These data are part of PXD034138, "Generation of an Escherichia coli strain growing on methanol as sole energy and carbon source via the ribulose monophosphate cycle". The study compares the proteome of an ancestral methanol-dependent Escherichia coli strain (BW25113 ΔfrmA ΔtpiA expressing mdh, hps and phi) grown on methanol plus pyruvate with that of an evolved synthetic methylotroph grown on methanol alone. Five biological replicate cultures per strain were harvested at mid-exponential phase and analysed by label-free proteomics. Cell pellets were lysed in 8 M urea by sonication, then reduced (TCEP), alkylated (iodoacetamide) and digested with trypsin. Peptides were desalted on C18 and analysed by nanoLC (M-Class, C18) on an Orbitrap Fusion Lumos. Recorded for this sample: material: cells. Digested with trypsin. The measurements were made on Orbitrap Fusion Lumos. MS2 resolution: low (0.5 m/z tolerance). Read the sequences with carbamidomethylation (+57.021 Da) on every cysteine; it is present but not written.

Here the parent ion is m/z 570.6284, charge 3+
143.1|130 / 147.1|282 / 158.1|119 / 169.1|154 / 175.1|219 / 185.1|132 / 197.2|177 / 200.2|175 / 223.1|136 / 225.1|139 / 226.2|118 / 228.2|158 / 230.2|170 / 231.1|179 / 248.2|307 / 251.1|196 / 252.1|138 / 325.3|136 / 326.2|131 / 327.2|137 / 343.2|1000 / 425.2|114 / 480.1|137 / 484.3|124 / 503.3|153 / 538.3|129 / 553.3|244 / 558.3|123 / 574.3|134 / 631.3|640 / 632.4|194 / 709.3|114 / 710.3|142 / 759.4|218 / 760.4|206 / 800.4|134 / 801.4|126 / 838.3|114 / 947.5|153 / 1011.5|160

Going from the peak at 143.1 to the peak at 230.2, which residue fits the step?
The gap is 87.1, which matches serine (S), residue mass 87.0.

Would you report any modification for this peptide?
None to report.

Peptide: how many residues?
The peptide has 16 residues.

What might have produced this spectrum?
AASHLNDELKGAWAAR
Probability: 99%
Runners-up: none

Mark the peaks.
y1 +R 175.1
y4 +WAA 503.3
y5 +A 574.3
y6 +G 631.3
y7 +K 759.4
b2 +AA 143.1
b3 +S 230.2
b5 +HL 480.1
b7 +ND 709.3
b8 +E 838.3
y1-NH3 158.1
y2-H2O 228.2
y6 isotope 632.4

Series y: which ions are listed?
y1, y4, y5, y6 and y7.

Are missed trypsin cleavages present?
Yes, 1: after K10.